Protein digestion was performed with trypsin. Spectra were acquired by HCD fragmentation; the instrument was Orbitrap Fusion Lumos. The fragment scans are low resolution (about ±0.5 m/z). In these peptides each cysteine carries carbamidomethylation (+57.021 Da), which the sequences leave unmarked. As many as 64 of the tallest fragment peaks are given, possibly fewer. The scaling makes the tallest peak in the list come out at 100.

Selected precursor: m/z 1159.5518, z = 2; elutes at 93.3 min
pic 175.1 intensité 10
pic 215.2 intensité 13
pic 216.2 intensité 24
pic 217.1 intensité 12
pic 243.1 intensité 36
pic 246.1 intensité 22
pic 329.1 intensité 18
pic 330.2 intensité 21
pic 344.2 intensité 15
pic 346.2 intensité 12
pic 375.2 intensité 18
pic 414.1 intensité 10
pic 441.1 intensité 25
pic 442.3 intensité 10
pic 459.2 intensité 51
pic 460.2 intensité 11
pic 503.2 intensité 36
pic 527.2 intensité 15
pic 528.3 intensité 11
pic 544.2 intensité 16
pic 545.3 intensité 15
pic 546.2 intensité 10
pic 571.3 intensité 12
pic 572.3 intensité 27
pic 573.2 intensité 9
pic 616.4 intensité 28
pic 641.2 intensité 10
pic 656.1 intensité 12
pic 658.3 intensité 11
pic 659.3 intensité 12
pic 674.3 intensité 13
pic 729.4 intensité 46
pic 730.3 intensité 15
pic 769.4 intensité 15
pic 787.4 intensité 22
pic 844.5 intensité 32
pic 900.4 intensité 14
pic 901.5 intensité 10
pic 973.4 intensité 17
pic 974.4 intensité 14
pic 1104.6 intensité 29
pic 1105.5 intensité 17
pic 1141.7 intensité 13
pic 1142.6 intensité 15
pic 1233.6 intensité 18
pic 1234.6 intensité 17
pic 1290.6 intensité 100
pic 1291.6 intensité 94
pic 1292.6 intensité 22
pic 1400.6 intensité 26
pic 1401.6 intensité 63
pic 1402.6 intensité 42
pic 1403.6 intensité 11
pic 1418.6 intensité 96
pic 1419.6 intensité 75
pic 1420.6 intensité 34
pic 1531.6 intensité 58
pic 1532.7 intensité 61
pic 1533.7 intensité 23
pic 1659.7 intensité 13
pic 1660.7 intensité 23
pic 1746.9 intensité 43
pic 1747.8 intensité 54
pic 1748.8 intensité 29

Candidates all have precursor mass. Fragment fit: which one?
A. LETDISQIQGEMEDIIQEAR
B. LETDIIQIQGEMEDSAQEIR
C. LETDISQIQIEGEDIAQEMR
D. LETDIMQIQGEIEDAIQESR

A, namely LETDISQIQGEMEDIIQEAR. The matched b and y ions number 22 for A, 8 for B, 14 for C and 6 for D.

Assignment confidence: 90%
Interpreted peaks:
ion	m/z
y1+	175.1
a2+	215.2
b2+	243.1
y2+	246.1
b3+	344.2
y3+	375.2
b4-H2O+	441.1
b4+	459.2
b4+ isotope	460.2
y4+	503.2
a5+	544.2
b5+	572.3
b5+ isotope	573.2
y5+	616.4
b6-H2O+	641.2
b6+	659.3
y6+	729.4
y6+ isotope	730.3
b7-H2O+	769.4
b7+	787.4
y7+	844.5
b8+	900.4
b8+ isotope	901.5
y8+	973.4
y9+	1104.6
y9+ isotope	1105.5
y10+	1233.6
y11+	1290.6
y11+ isotope	1291.6
y12-H2O+	1400.6
y12-NH3+	1401.6
y12-NH3+ isotope	1402.6
y12+	1418.6
y12+ isotope	1419.6
y13+	1531.6
y13+ isotope	1532.7
y14+	1659.7
y15+	1746.9
y15+ isotope	1747.8